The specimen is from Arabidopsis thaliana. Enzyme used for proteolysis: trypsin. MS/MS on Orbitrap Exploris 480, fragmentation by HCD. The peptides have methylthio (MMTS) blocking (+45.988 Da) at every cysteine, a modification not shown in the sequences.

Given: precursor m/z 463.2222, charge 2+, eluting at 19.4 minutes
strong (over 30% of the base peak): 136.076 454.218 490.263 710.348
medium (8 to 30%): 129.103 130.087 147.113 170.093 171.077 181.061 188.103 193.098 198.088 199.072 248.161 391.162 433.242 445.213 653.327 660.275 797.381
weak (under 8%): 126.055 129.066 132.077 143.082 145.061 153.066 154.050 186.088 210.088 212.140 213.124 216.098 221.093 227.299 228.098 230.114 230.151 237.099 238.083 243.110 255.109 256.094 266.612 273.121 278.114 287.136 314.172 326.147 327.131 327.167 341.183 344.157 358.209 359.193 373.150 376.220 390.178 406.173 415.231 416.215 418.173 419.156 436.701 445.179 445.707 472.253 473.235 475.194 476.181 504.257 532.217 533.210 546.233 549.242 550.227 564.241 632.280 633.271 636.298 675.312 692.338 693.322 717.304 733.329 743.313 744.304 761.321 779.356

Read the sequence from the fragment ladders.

At charge 2+, a precursor m/z of 463.2222 gives a neutral mass of 924.430 Da.

y series, read from the C-terminus, beginning at water plus a proton (19.018):
y1 147.113: +128.095 = K
y2 248.161: +101.048 = T
y3 376.220: +128.059 = Q
y4 433.242: +57.022 = G
y5 490.263: +57.021 = G
y6 653.327: +163.064 = Y
y7 710.348: +57.021 = G
y8 797.381: +87.033 = S
The last y ion falls 128.06 short of MH+, which corresponds to Q

b ions read from the N-terminal end; the starting point is a proton (1.007):
b2 216.098: +215.091 = a gap that may be N + T, or Q + S (this step gives no order)
b3 273.121: +57.023 = G
b? 550.227: +277.106 = a gap that may be C(+45.99) + K, or N + Y (this step gives no order)
How far from the last b ion to MH+ minus water? 357.20 = residues left unassigned

Calculated mass 924.430 Da; matched peptide QSGYGGQTK.

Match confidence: very high, 99%
Interpreted peaks:
136.08 immonium Y
490.26 y5
454.22 prec-H2O²⁺
710.35 y7
193.10 GY-CO internal
248.16 y2
797.38 y8
129.10 y1-H2O
433.24 y4
147.11 y1
660.28 b7-H2O
653.33 y6
198.09 b2-H2O
199.07 b2-NH3
130.09 y1-NH3
188.10 a2
230.15 y2-H2O
532.22 b6-H2O
216.10 b2
327.17 y6²⁺
472.25 y5-H2O
344.16 GGQT internal
418.17 b4-H2O
243.11 GGQ internal
473.24 y5-NH3
221.09 GY internal
359.19 y3-NH3
358.21 y3-H2O
475.19 b5-H2O
255.11 b3-H2O
761.32 b8-H2O
419.16 b4-NH3
376.22 y3
692.34 y7-H2O
693.32 y7-NH3
186.09 GQ internal
476.18 b5-NH3
416.22 y4-NH3
278.11 GYG internal
550.23 b6
145.06 SG internal
406.17 YGGQ internal
287.14 GQT internal
256.09 b3-NH3
273.12 b3
415.23 y4-H2O
636.30 y6-NH3
230.11 QT internal